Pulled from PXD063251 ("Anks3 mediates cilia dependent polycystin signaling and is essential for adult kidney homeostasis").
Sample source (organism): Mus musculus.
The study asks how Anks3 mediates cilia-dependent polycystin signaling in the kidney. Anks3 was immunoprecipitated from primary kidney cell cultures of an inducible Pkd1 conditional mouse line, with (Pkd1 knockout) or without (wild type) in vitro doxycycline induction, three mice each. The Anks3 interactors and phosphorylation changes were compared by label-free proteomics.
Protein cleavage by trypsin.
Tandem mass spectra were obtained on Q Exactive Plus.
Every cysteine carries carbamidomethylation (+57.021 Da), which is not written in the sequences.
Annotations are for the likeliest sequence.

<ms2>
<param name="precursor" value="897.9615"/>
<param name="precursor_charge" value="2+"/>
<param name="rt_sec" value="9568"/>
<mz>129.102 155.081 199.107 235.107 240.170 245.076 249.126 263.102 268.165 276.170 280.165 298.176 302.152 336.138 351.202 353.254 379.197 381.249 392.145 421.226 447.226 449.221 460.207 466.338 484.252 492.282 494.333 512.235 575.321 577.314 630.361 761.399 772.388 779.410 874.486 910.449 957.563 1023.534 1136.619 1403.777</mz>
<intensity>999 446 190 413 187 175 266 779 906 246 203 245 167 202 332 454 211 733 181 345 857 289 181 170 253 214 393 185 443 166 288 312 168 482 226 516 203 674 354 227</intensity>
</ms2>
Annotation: 249.126 is y2; 447.226 is y4; 575.321 is y5; 779.410 is y7; 910.449 is y8; 1023.534 is y9; 1136.619 is y10; 1403.777 is y13; 263.102 is b2; 392.145 is b3; 772.388 is b7; 761.399 is y7-H2O; 235.107 is a2; 268.165 is int. PGL; 280.165 is int. PTV-H2O; 298.176 is int. PTV; 302.152 is int. LMG; 336.138 is int. MGF; 381.249 is int. PGLI; 449.221 is int. LMGF; 494.333 is int. PGLIL
Peptide candidates:
- FDEPGLILMGFKPTVM (confidence 99%)
PTMs: none
Elemental formula: C84H131N17O22S2
Precursor mass error: -0.6 ppm
Explained intensity: 62%
Bonds covered: 9 of 15
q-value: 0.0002
From protein: X-ray repair cross-complementing protein 6 (Xrcc6, P23475)
Taxon: Mus musculus
Precursor neutral mass: 1793.908 Da
Residues whose order the peaks leave open: F1-D2, P4-L6, G10-F11, P13-T14, V15-M16